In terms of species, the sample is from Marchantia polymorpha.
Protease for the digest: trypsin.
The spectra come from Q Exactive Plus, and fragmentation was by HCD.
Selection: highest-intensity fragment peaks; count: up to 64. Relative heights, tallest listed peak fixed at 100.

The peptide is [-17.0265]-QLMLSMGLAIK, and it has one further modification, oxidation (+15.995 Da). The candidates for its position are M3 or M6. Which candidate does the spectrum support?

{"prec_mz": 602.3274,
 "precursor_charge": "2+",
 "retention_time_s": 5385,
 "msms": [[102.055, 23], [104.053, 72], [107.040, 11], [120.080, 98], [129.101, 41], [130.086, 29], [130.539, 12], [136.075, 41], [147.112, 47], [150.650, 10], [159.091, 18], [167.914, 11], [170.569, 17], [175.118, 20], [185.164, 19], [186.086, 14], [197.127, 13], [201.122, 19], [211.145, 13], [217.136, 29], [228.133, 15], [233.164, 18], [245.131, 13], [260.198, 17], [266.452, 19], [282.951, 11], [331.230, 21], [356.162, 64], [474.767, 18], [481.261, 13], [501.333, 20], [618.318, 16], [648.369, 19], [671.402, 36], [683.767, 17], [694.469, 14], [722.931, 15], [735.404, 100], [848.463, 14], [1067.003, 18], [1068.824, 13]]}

It is M6, and not M3, that fits b3 at 356.162, y6 at 648.369 and y7 at 735.404. It sits on M6: [-17.0265]-QLMLSM[+15.9949]GLAIK.

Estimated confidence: secure, 99%
Fragment matches: 104.053 is immonium M | 129.101 is y1-H2O | 130.086 is y1-NH3 | 147.112 is y1 | 197.127 is a2 | 260.198 is y2 | 331.230 is y3 | 356.162 is b3 | 481.261 is y9-H2O++ | 501.333 is y5 | 648.369 is y6 | 671.402 is y7-CH4SO | 735.404 is y7